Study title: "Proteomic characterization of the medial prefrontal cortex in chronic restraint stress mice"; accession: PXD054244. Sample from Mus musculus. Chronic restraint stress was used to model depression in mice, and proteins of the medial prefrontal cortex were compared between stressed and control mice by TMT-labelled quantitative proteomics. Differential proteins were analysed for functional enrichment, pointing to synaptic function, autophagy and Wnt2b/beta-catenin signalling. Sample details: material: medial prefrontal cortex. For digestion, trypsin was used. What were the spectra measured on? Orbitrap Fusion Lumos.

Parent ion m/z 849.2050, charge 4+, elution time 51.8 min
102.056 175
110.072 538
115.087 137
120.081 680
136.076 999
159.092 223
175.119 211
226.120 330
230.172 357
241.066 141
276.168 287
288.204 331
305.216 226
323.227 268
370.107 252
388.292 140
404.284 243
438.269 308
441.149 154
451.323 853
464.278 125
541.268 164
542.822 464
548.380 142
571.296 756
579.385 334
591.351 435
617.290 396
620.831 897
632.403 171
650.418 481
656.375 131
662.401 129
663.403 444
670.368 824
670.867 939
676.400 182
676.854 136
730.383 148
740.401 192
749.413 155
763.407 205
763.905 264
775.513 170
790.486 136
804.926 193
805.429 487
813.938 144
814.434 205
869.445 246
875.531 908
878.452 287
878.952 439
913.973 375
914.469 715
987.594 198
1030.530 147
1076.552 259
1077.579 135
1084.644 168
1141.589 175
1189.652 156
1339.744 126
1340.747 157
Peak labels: 102.056 imm. E, 110.072 imm. H, 136.076 imm. Y, 159.092 imm. W, 226.120 internal-PQ, 305.216 tag ion, 404.284 b1, 438.269 y5^2, 451.323 y1, 571.296 b7^2, 579.385 y2, 620.831 b8^2, 632.403 b3, 650.418 y3, 670.368 b9^2, 670.867 b9^2+i, 763.407 b10^2, 763.905 b10^2+i, 804.926 b11-H2O^2, 813.938 b11^2, 814.434 b11^2+i, 869.445 b12-H2O^2, 875.531 y5, 878.452 b12^2, 878.952 b12^2+i, 913.973 b13^2, 914.469 b13^2+i, 1077.579 y16^2, 1141.589 b7
Sequence: [+304.2071]-VIDQEHDVVWTEAYIDSTLPQAQK[+304.2071]
How sure: 99%
PTMs: a TMTpro tag on the N-terminus and a TMTpro tag on K24
Chemical formula: C140[13C]14H239N33[15N]4O48
Monoisotopic mass: 3392.7749 Da
Cleavages seen: 13 of 23
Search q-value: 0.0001
Protein's organism: Mus musculus
Observed mass: 3392.791 Da
Residues the ladder does not order: I2-D3, Q4-D7, Y14-L19, P20-Q21